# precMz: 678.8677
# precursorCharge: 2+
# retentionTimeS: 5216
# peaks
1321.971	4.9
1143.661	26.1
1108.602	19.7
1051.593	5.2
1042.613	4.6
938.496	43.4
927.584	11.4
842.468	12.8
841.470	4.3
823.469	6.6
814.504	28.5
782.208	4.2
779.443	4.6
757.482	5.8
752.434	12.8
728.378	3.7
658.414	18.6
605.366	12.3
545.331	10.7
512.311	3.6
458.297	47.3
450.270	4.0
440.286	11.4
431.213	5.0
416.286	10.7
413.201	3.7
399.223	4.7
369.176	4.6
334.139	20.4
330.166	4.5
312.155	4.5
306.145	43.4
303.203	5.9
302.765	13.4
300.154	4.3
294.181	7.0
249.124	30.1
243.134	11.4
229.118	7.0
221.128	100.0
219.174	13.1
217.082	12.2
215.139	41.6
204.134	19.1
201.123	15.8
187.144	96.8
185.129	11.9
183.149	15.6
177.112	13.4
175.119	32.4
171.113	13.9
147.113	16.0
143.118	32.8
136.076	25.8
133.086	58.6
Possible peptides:
#1 TFGLDAFFPTIK (confidence 0.99)
Modified residues: none | Formula: C67H97N13O17 | Error: +6.1 ppm | Matched intensity: 37% | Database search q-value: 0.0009 | Order not shown by the fragments: T1-F2, P9-I11
Fragment ions:
147.11  y1 +K
458.30  y4 +PTI
605.37  y5 +F
752.43  y6 +F
823.47  y7 +A
938.50  y8 +D
1108.60  y10 +GL
249.12  b2 +TF
306.15  b3 +G
440.29  y4-18
221.13  a2
300.15  int. LDA
334.14  int. DAF

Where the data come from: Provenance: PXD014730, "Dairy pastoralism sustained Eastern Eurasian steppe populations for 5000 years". Recorded for this sample: organism: Homo sapiens (ancient); material: dental calculus; extract: demineralized, SP3 protein extraction. Proteins were proteolysed with trypsin. The instrument used was Q Exactive.